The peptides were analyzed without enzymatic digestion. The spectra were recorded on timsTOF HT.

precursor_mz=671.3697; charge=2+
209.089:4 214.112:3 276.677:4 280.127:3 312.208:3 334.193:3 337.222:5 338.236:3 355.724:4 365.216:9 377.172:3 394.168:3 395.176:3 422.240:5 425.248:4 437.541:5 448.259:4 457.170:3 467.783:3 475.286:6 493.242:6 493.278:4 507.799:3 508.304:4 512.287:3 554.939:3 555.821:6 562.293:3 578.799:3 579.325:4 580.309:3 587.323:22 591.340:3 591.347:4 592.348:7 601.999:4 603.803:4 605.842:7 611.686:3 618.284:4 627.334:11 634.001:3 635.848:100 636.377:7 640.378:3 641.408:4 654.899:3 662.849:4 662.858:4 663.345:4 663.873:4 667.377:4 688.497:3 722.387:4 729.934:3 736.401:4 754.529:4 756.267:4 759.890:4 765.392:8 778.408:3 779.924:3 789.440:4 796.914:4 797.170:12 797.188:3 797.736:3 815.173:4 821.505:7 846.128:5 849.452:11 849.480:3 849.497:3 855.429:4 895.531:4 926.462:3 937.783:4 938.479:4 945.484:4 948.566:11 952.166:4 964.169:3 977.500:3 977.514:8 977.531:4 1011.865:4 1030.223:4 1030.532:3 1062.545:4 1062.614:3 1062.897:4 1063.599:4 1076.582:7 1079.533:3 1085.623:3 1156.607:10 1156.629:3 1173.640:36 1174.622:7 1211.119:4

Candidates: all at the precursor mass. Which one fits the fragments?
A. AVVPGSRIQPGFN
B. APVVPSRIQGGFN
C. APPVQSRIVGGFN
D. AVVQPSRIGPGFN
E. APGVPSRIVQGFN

APPVQSRIVGGFN, option C. The b and y ion matches total 5 for A, 7 for B, 17 for C, 3 for D and 6 for E.

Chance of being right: 0.99
Labelled peaks: 635.848 (y12(2+)), 1173.640 (y11), 587.323 (y11(2+)), 849.452 (y8), 627.334 (y12-NH3(2+)), 948.566 (b9), 1156.607 (y11-NH3), 365.216 (b4), 977.514 (y9), 1076.582 (y10), 493.242 (y5), 422.240 (int. PPVQ), 337.222 (a4), 662.858 (precursor-NH3(2+)), 493.278 (b5), 736.401 (b7), 425.248 (b8(2+)), 578.799 (y11-NH3(2+)), 1062.614 (b11), 394.168 (y4), 280.127 (y2), 849.497 (b8), 580.309 (b6), 562.293 (b6-H2O)